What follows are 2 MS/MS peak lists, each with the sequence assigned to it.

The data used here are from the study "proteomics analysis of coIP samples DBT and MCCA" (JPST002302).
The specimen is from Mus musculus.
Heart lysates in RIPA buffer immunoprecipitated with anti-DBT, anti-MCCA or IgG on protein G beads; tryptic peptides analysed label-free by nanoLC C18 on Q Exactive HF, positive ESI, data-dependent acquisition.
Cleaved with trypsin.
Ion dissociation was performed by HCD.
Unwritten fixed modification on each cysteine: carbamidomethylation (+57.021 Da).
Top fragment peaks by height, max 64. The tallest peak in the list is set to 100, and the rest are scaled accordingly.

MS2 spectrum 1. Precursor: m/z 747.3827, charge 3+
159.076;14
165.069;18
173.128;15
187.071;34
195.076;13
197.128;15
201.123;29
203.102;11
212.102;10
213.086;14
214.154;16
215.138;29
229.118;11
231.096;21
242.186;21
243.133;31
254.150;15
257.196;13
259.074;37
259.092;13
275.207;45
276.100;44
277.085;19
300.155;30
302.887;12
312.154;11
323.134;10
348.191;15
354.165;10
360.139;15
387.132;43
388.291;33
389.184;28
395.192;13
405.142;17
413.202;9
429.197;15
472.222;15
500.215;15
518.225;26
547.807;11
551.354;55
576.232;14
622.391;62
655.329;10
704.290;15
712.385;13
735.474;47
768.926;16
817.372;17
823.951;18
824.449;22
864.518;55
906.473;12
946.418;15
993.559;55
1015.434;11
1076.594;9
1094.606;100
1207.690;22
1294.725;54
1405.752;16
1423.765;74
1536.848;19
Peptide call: ADLEM[Oxidation]QIESLTEELAYLKK, confident, 99%
Share of listed intensity explained: 89%
Measured neutral mass: 2239.126 Da
Stretches of unproven order: A1-D2
Interpreted peaks: a(2)+ 159.076 | int SL-CO 173.128 | b(2)+ 187.071 | int LT-H2O 197.128 | int SL 201.123 | int TE-CO 203.102 | int TE-H2O 213.086 | int LT 215.138 | int DL 229.118 | int TE 231.096 | int LK 242.186 | int LE 243.133 | y(2)-H2O+ 257.196 | int EM[Oxidation]-H2O 259.074 | int EE 259.092 | y(2)+ 275.207 | int M[Oxidation]Q 276.100 | int EM[Oxidation] 277.085 | b(3)+ 300.155 | int LAY 348.191 | int TEE 360.139 | int EM[Oxidation]Q-H2O 387.132 | y(3)+ 388.291 | int M[Oxidation]QI 389.184 | int EM[Oxidation]Q 405.142 | b(4)+ 429.197 | int LEM[Oxidation]Q 518.225 | y(9)++ 547.807 | y(4)+ 551.354 | b(5)+ 576.232 | y(5)+ 622.391 | b(6)+ 704.290 | y(12)++ 712.385 | y(6)+ 735.474 | y(13)++ 768.926 | b(7)+ 817.372 | y(14)-H2O++ 823.951 | y(14)-NH3++ 824.449 | y(7)+ 864.518 | y(15)++ 906.473 | b(8)+ 946.418 | y(8)+ 993.559 | b(9)-H2O+ 1015.434 | y(9)-H2O+ 1076.594 | y(9)+ 1094.606 | y(10)+ 1207.690 | y(11)+ 1294.725 | y(12)-H2O+ 1405.752 | y(12)+ 1423.765 | y(13)+ 1536.848

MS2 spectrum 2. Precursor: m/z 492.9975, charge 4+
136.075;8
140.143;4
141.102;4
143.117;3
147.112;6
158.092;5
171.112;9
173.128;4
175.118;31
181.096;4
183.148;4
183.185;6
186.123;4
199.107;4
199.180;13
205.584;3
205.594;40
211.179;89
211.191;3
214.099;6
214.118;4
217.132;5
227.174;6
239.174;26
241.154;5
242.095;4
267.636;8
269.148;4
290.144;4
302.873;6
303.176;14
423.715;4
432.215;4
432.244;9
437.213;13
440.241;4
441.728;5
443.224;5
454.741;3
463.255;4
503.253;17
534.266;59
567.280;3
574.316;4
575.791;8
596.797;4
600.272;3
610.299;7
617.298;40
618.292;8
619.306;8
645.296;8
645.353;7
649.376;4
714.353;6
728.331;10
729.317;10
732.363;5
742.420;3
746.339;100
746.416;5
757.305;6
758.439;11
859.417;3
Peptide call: KNVLGHMQQGGSPTPFDR, probable, 90%
Share of listed intensity explained: 29%
Measured neutral mass: 1967.961 Da
Stretches of unproven order: K1-H6, M7-Q8, Q9-G11, P13-T14
Interpreted peaks: y(1)-NH3+ 158.092 | y(1)+ 175.118 | b(6)+++ 217.132 | y(4)++ 267.636 | y(2)+ 290.144 | y(3)+ 437.213 | int PTPF 443.224 | b(8)++ 454.741 | y(4)+ 534.266 | b(11)-NH3++ 567.280 | b(11)++ 575.791 | b(12)-H2O++ 610.299 | y(5)-H2O+ 617.298 | b(12)++ 619.306 | b(6)+ 649.376 | y(6)-H2O+ 714.353 | y(6)+ 732.363